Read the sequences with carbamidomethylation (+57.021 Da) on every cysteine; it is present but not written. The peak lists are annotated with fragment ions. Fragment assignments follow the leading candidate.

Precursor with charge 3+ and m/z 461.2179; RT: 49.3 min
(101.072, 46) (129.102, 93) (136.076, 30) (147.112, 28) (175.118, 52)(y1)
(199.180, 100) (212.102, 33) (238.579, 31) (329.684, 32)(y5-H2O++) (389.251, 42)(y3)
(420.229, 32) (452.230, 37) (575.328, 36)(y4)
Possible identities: {"FGDADAETWLTR": "90%"}
Chemical formula: C61H88N16O21
Monoisotopic mass: 1380.6310 Da
Mass error: +0.6 ppm
Backbone bonds with an ion: 3 of 11
Measured neutral mass: 1380.632 Da
Residues the ladder does not order: F1-T8, L10-T11

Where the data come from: The specimen is from Microbacterium sp. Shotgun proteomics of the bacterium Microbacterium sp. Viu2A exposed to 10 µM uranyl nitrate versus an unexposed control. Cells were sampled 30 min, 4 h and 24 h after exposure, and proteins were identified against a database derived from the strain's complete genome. Conditions of this sample: strain: Viu2A. The peptides result from digestion with trypsin. Instrument used: Q Exactive HF.